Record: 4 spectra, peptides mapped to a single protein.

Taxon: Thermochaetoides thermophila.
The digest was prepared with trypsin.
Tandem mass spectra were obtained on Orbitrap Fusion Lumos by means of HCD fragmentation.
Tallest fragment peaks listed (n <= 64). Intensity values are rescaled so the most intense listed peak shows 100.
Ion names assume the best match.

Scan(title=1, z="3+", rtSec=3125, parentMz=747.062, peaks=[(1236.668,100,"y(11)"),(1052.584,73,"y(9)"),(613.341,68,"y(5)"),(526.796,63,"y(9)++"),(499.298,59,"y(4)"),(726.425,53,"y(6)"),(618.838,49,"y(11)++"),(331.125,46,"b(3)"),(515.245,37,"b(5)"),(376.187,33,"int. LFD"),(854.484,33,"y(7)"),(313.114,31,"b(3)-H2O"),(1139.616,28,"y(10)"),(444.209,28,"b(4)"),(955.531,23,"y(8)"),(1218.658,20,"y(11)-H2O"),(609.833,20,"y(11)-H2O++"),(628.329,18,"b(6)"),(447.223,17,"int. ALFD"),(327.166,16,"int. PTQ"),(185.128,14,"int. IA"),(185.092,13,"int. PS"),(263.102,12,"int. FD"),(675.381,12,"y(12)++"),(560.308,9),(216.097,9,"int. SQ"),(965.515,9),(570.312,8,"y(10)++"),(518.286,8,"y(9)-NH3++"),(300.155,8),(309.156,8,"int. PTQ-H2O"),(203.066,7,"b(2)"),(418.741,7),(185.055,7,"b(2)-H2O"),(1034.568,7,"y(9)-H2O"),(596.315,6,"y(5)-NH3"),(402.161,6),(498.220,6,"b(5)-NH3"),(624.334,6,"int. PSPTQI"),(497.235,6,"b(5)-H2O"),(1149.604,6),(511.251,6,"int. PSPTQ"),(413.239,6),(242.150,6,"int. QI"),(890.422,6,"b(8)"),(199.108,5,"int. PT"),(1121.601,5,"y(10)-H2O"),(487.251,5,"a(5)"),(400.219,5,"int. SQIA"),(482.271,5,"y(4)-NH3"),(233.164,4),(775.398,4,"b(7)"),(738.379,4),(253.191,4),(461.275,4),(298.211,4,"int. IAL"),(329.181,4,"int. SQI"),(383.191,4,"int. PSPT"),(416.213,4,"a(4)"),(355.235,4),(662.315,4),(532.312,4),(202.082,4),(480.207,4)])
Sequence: DSQIALFDLPSPTQINPNLR, 99%

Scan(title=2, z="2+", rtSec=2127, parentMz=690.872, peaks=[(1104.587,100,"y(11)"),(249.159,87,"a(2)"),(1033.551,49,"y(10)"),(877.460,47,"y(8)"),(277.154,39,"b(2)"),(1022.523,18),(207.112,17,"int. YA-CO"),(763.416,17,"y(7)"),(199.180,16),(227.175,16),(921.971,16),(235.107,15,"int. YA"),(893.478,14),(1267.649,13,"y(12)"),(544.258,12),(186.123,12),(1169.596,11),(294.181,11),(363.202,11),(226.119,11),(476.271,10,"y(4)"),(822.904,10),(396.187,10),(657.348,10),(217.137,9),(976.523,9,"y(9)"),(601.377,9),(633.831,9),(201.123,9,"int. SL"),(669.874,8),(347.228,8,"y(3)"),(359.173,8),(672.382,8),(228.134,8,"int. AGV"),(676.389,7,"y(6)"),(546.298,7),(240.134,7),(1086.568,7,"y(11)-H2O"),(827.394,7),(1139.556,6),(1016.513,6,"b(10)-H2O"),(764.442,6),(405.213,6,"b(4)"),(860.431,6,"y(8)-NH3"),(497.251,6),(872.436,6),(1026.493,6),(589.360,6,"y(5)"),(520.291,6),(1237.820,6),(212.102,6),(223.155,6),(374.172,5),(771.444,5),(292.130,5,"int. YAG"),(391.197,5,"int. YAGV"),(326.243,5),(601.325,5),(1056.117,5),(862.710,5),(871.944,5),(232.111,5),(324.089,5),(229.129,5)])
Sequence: IYAGVNSSLESIK, 99%

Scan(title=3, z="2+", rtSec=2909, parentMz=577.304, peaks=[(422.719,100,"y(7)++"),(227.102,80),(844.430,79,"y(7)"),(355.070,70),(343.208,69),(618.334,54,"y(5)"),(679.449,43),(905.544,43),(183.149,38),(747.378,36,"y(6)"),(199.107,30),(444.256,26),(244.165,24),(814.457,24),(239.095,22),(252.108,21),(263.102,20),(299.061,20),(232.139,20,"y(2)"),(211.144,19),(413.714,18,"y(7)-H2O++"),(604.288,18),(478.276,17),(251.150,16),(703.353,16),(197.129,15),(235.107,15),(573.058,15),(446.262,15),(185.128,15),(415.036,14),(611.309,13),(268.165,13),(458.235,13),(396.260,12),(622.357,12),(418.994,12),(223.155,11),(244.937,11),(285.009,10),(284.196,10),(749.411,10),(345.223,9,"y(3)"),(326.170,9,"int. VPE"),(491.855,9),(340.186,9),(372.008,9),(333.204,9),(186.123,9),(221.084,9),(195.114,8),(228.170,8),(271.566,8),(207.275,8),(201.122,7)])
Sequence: [-17.0265]-QVVPESWLGR, 98%

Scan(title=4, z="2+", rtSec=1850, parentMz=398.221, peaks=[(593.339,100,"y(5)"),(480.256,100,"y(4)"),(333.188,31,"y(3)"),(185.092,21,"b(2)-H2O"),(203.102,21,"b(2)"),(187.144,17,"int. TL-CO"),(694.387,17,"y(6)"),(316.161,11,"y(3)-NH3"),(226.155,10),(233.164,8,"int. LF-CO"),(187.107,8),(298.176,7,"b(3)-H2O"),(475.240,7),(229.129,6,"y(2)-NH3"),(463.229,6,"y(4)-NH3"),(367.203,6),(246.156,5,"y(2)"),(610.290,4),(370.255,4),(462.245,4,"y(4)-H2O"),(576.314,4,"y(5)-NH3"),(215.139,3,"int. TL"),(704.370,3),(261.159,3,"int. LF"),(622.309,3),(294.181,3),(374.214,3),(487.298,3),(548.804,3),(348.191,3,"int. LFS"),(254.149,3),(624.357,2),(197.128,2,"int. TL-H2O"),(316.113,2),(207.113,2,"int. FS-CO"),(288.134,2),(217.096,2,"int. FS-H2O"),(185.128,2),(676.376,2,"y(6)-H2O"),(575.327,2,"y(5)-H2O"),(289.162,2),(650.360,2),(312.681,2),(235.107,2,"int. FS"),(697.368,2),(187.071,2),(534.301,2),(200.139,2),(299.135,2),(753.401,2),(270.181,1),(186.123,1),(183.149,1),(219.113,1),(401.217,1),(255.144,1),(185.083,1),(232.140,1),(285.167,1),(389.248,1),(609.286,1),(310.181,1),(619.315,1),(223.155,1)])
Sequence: TTLFSAR, 99%

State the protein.
Guanine nucleotide-exchange factor SEC12 (CTHT_0024240, G0S5B7, Chaetomium thermophilum).

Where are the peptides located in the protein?
IYAGVNSSLESIK (96-108), TTLFSAR (150-156), DSQIALFDLPSPTQINPNLR (185-204), QVVPESWLGR (500-509).

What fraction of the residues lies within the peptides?
50 of its 629 residues (8%).